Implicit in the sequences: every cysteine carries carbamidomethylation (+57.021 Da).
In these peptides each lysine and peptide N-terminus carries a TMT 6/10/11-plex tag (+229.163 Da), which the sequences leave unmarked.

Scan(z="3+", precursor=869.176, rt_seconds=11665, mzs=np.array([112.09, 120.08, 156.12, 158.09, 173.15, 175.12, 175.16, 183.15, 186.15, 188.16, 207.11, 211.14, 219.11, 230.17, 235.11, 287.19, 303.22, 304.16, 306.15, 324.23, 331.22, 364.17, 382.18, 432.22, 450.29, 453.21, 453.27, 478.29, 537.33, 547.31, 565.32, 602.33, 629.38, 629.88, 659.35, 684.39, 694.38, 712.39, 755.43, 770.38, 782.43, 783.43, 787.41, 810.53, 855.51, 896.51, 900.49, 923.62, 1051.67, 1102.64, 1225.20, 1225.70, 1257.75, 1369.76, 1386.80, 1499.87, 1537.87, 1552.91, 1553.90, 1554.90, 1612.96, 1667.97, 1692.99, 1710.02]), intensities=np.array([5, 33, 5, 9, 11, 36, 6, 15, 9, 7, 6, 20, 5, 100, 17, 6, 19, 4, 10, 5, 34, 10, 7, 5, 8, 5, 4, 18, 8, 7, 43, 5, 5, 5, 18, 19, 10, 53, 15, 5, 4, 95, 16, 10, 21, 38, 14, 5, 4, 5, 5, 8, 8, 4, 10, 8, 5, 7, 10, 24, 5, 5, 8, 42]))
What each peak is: cleaved tag = 230.17; b5 = 783.43; b4 = 712.39; b3 = 565.32; y13 = 1710.02; b6 = 896.51; y1 = 175.12; b1 = 331.22; imm F = 120.08; y13^2+ = 855.51; internal IP = 211.14; a1 = 303.22; a4 = 684.39; b2 = 478.29; y6 = 659.35; internal FS = 235.11; y7 = 787.41; internal IP-CO = 183.15; a5 = 755.43; y8 = 900.49; internal SFA = 306.15; b4-H2O = 694.38; internal FSF-H2O = 364.17; internal PLIEK = 810.53; y10 = 1386.80; y1-NH3 = 158.09; a2 = 450.29; y11 = 1499.87; a3 = 537.33; y13-NH3 = 1692.99; y9 = 1257.75; b3-H2O = 547.31; internal FSF = 382.18; internal FS-CO = 207.11; y12 = 1612.96; y9^2+ iso1 = 629.88; y3 = 432.22; imm R-NH3 = 112.09; internal FSFA = 453.21; internal PLIEKL = 923.62; internal FA = 219.11; y9^2+ = 629.38; internal IPL = 324.23; y5 = 602.33; y7-NH3 = 770.38; y2 = 304.16; y10-NH3 = 1369.76; internal PLIE = 453.27
Proposed sequence: TFSFAIPLIEKLQGGLQER
Chance of being right: 0.99
Modifications: only the fixed ones
Molecular formula: C115[13C]8H199N27[15N]2O32
Bonds covered: 17 of 18
Protein: Nucleolar RNA helicase 2 (Ddx21, Q9JIK5)
Species: Mus musculus
Measured neutral mass: 2604.506 Da
Order not shown by the fragments: G15-L16

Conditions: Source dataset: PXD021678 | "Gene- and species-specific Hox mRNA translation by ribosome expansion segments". Species: Mus musculus. Conditions of this sample: strain: C3H/10T1/2; material: cell lysate; extract: 4xS1m aptamer RNA pulldown, RNase A eluate. Peptides were produced with trypsin as the protease. Spectra from LTQ Orbitrap Elite, fragmentation method HCD.